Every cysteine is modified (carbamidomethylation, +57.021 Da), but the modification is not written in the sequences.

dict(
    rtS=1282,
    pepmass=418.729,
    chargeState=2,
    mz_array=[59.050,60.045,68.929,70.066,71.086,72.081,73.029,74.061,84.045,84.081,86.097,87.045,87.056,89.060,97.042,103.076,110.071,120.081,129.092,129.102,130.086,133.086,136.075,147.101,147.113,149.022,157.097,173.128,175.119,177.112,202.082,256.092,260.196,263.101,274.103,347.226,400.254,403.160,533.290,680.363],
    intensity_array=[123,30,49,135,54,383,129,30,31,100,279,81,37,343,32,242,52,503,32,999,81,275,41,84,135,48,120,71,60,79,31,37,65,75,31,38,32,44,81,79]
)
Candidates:
- GVFDASLK (prob. 98%)
Formula: C38H61N9O12 | Matched intensity: 59% | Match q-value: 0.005 | From protein: Transmembrane protein 245 (TMEM245, Q9H330) | Protein positions: 709-716 | Protein's organism: Homo sapiens
Fragment annotation: 147.113 is y1, 260.196 is y2, 347.226 is y3, 533.290 is y5, 680.363 is y6, 157.097 is b2, 130.086 is y1-NH3, 400.254 is y4-H2O, 129.102 is a2, 256.092 is int. DAS-H2O, 263.101 is int. FD, 274.103 is int. DAS, 60.045 is S immonium, 72.081 is V immonium, 84.081 is K-NH3 immonium, 86.097 is L/I immonium, 120.081 is F immonium

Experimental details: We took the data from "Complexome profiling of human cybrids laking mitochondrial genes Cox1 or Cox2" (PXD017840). Source species: Homo sapiens. The sample: run type: fraction series; strain: 143B osteosarcoma-derived cybrid; genotype: lacking mitochondrial MT-CO1 (Cox1); extract: blue-native gel slice, in-gel tryptic digest; fraction: 37. The digest was prepared with trypsin. MS/MS on Q Exactive, fragmentation by HCD.